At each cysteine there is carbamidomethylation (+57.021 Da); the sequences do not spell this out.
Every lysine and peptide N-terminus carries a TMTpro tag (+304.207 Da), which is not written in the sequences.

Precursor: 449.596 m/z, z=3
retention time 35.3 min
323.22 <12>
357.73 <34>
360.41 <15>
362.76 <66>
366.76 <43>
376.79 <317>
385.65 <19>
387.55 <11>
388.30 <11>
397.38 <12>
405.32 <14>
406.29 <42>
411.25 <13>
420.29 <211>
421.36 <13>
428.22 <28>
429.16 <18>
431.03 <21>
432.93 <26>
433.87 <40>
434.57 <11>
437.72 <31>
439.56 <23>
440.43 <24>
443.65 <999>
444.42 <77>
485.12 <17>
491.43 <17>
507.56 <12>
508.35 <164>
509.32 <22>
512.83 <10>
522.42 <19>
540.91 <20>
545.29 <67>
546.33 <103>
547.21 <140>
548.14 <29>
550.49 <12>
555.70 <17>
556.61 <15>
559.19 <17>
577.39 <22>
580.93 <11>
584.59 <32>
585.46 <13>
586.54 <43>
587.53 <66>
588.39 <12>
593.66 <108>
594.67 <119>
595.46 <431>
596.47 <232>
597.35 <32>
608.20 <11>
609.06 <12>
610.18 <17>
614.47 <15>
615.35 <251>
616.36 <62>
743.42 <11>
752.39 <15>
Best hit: M(ox)SGRSGK
Certainty: toss-up, 60%
Measured neutral mass: 1345.766 Da
What each peak is:
| m/z | ion |
|---|---|
| 420.29 | b(5) 2+ |
| 443.65 | prec-H2O 3+ |
| 508.35 | y(2) |
| 509.32 | y(2) M+1 |
| 577.39 | y(3)-H2O |
| 595.46 | y(3) |

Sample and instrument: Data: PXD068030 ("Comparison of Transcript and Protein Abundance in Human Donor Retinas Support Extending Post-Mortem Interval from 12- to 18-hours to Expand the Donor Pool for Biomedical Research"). The origin of the sample is Homo sapiens. Sample conditions: material: retina (macular punch inferior to fovea); mixed in multiplex: post-mortem interval 12 h and 18 h, 7 donors; fraction: high pH fraction 30% acetonitrile. Enzyme used for proteolysis: trypsin. For these measurements the instrument was Orbitrap Eclipse and fragmentation was done by CID. Fragment tolerance: 0.5 m/z.